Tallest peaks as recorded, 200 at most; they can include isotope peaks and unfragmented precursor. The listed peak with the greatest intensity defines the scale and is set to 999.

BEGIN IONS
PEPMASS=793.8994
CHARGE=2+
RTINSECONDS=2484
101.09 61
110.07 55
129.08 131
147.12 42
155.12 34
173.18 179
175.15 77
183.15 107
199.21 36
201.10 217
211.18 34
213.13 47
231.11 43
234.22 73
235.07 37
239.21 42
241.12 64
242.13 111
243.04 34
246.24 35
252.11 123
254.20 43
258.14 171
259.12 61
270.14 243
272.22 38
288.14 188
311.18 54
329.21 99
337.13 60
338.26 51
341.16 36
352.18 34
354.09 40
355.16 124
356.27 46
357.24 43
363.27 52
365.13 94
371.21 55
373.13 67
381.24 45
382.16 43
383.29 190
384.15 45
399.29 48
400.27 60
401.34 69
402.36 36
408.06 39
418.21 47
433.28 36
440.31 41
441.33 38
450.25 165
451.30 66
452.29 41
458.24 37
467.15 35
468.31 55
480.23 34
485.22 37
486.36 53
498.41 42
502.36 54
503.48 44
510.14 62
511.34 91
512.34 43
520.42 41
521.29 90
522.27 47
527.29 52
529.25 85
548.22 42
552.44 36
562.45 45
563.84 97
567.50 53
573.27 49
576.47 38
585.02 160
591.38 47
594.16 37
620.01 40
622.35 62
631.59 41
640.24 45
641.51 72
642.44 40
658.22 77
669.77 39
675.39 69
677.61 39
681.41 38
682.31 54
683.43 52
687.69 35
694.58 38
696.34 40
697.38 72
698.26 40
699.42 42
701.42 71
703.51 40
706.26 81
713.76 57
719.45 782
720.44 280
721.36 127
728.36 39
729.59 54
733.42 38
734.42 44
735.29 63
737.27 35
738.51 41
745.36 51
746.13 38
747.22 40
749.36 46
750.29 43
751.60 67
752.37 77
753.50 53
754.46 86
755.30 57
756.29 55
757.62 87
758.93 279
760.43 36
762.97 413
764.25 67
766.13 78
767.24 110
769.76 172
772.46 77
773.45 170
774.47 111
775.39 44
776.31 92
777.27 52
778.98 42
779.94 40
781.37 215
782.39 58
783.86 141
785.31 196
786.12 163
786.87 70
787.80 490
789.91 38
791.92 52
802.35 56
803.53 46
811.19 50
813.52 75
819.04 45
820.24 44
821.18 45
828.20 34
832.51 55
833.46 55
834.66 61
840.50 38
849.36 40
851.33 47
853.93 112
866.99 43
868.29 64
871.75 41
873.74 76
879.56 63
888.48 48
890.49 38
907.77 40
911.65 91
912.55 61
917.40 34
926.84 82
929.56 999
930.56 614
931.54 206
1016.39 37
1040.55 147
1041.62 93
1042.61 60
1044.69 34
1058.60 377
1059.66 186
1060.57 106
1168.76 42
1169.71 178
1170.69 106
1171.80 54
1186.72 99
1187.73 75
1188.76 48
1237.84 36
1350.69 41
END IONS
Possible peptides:
1) EASLQEPLPTASESK (99%)
PTMs: none
Formula: C67H111N17O27
Mass error: +0.5 ppm
Matched intensity: 35%
Bonds covered: 13 of 14
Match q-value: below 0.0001
Source protein: Serine/threonine-protein phosphatase (TGME49_290170, S8GHS2)
Fragment ions: y1-H2O 129.08, y1 147.12, a2 173.18, b2-H2O 183.15, b2 201.10, y2 234.22, b3-H2O 270.14, b3 288.14, y3 363.27, b4-H2O 383.29, b4-H2O isotope 384.15, b4 401.34, y4-NH3 433.28, y4 450.25, y4 isotope 451.30, b5-H2O 511.34, y5 521.29, b5 529.25, y11-H2O++ 585.02, y6 622.35, y7-H2O 701.42, y7 719.45, y7 isotope 720.44, y8 832.51, y9 929.56, y9 isotope 930.56, y10-H2O 1040.55, y10-H2O isotope 1041.62, y10 1058.60, y10 isotope 1059.66, y11 1186.72, y11 isotope 1187.73

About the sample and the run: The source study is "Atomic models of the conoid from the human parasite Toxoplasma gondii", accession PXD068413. This one is from Toxoplasma gondii. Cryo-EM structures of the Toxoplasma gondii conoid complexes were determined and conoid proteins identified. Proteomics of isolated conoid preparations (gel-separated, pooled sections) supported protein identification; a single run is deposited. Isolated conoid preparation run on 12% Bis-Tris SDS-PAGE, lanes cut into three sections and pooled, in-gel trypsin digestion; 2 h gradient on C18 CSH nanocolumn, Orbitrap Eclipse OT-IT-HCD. The proteins had been digested by trypsin. The experiment used Orbitrap Eclipse as its mass spectrometer. Fragment tolerance: 0.5 m/z.